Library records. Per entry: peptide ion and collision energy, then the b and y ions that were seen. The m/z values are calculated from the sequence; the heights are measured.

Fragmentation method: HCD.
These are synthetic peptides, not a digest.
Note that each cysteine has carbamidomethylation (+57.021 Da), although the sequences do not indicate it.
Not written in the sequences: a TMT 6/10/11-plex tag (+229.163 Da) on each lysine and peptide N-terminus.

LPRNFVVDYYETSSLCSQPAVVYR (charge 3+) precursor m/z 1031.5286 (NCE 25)
175.119,"14" (y1+)
338.182,"23" (y2+)
343.254,"22" (b1+)
437.251,"36" (y3+)
536.319,"6" (y4+)
540.269,"7" (y9++)
585.845,"100" (b8++)
667.377,"12" (b9++)
704.409,"77" (y6+)
748.909,"24" (b10++)
813.430,"53" (b11++)
832.468,"23" (y7+)
863.954,"37" (b12++)
919.500,"38" (y8+)
950.986,"31" (b14++)
1007.528,"32" (b15++)
1079.530,"68" (y9+)
1131.059,"16" (b17++)
1192.614,"28" (y10+)
1195.088,"52" (b18++)
1279.646,"32" (y11+)
1366.678,"17" (y12+)
1467.726,"15" (y13+)

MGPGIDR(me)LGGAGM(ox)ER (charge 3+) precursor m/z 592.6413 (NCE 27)
175.119,"41" (y1+)
304.162,"4" (y2+)
361.211,"14" (b1+)
403.695,"5" (y8++)
418.232,"7" (b2+)
485.771,"25" (b7++)
488.753,"100" (y9++)
542.313,"8" (b8++)
572.306,"18" (b4+)
599.334,"6" (b10++)
631.320,"7" (y12++)
634.853,"5" (b11++)
636.277,"8" (y6+)
663.364,"13" (b12++)
679.846,"8" (y13++)
685.390,"7" (b5+)
693.298,"18" (y7+)
708.357,"17" (y14++)
736.881,"16" (b13++)
800.417,"31" (b6+)
801.402,"42" (b14++)
806.383,"9" (y8+)

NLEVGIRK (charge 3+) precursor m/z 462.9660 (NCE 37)
266.692,"2" (y2++)
323.234,"3" (y3++)
344.213,"30" (b1+)
351.745,"6" (y4++)
376.276,"36" (y1+)
401.279,"92" (y5++)
465.800,"4" (y6++)
506.311,"8" (b7++)
522.342,"13" (y7++)
586.340,"100" (b3+)
702.482,"4" (y4+)
742.430,"37" (b5+)
801.551,"2" (y5+)
855.514,"5" (b6+)
930.593,"2" (y6+)
1043.677,"2" (y7+)

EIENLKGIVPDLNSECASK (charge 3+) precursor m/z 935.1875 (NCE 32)
359.213,"8" (b1+)
376.276,"8" (y1+)
463.308,"9" (y2+)
472.297,"4" (b2+)
534.345,"8" (y3+)
593.366,"14" (b6++)
601.339,"4" (b3+)
621.877,"16" (b7++)
675.332,"12" (y10++)
678.419,"61" (b8++)
694.376,"12" (y4+)
715.382,"4" (b4+)
724.866,"2" (y11++)
727.953,"100" (b9++)
823.418,"5" (y5+)
828.466,"3" (b5+)
833.993,"32" (b11++)
890.535,"5" (b12++)
910.450,"9" (y6+)
947.556,"6" (b13++)
988.548,"3" (y14++)
991.072,"2" (b14++)
1024.493,"7" (y7+)
1045.090,"1" (y15++)
1055.593,"3" (b15++)
1102.111,"2" (y16++)
1135.609,"1" (b16++)
1137.577,"11" (y8+)
1166.633,"2" (y17++)
1185.724,"1" (b6+)
1223.175,"1" (y18++)
1242.746,"1" (b7+)
1252.604,"1" (y9+)
1349.657,"23" (y10+)
1355.830,"3" (b8+)
1448.725,"3" (y11+)
1454.898,"4" (b9+)
1618.831,"1" (y13+)

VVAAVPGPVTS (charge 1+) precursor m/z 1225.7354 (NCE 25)
329.239,"2" (b1+)
403.219,"1" (y4+)
428.307,"3" (b2+)
499.344,"5" (b3+)
557.293,"27" (y6+)
570.381,"25" (b4+)
656.361,"4" (y7+)
669.450,"100" (b5+)
823.524,"3" (b7+)
1019.645,"1" (b9+)
1120.693,"1" (b10+)

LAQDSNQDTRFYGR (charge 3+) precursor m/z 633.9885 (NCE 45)
175.119,"77" (y1+)
198.106,"1" (y3++)
232.140,"39" (y2+)
343.254,"100" (b1+)
349.690,"8" (y5++)
395.204,"44" (y3+)
400.214,"89" (y6++)
414.291,"98" (b2+)
457.728,"3" (y7++)
521.757,"2" (y8++)
542.272,"85" (y4+)
542.350,"38" (b3+)
578.778,"3" (y9++)
622.294,"19" (y10++)
657.377,"83" (b4+)
679.847,"3" (b10++)
744.409,"16" (b5+)
779.356,"4" (y13++)
799.421,"6" (y6+)
858.452,"8" (b6+)
1101.537,"5" (b8+)

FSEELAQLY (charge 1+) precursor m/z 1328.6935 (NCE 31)
182.081,"1" (y1+)
377.239,"14" (b1+)
464.271,"10" (b2+)
593.313,"28" (b3+)
722.356,"100" (b4+)
835.440,"86" (b5+)
906.477,"86" (b6+)
1034.536,"95" (b7+)
1147.620,"30" (b8+)

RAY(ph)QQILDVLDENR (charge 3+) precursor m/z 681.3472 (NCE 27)
175.119,"6" (y1+)
289.162,"21" (y2+)
414.702,"9" (b4++)
418.204,"22" (y3+)
478.731,"50" (b5++)
487.251,"3" (y8++)
533.231,"19" (y4+)
535.273,"95" (b6++)
591.815,"54" (b7++)
646.315,"31" (y5+)
649.329,"100" (b8++)
698.863,"39" (b9++)
745.384,"25" (y6+)
755.405,"11" (b10++)
812.919,"27" (b11++)
828.397,"4" (b4+)
860.411,"39" (y7+)
877.440,"9" (b12++)
934.461,"4" (b13++)
956.455,"6" (b5+)
973.495,"33" (y8+)
1069.539,"3" (b6+)
1086.579,"5" (y9+)
1214.638,"3" (y10+)

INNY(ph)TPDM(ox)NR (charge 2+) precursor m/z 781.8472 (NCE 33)
175.119,"58" (y1+)
289.162,"22" (y2+)
343.254,"83" (b1+)
436.197,"96" (y3+)
457.297,"35" (b2+)
571.340,"20" (b3+)
648.277,"25" (y5+)
814.370,"14" (b4+)
915.417,"57" (b5+)
992.354,"7" (y7+)
1106.397,"9" (y8+)
1127.497,"100" (b7+)
1220.440,"20" (y9+)
1388.575,"12" (b9+)

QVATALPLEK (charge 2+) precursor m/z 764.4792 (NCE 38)
358.229,"77" (b1+)
376.276,"39" (y1+)
457.297,"38" (b2+)
505.318,"19" (y2+)
528.334,"32" (b3+)
618.402,"5" (y3+)
629.382,"32" (b4+)
700.419,"53" (b5+)
715.455,"100" (y4+)
813.503,"38" (b6+)
828.539,"16" (y5+)
899.576,"8" (y6+)
1000.624,"8" (y7+)
1023.640,"1" (b8+)
1071.661,"8" (y8+)
1152.683,"2" (b9+)
1170.729,"5" (y9+)

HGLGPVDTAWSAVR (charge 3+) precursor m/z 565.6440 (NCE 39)
175.119,"18" (y1+)
184.118,"3" (b1++)
212.629,"4" (b2++)
269.171,"3" (b3++)
274.187,"3" (y2+)
297.682,"28" (b4++)
345.224,"8" (y3+)
346.208,"11" (b5++)
367.229,"15" (b1+)
395.742,"8" (b6++)
424.251,"34" (b2+)
432.257,"32" (y4+)
453.256,"17" (b7++)
503.780,"3" (b8++)
537.335,"34" (b3+)
594.356,"100" (b4+)
618.336,"45" (y5+)
689.373,"21" (y6+)
790.421,"21" (y7+)
905.448,"30" (y8+)
1004.516,"6" (y9+)
1006.552,"1" (b8+)
1077.589,"1" (b9+)
1101.569,"1" (y10+)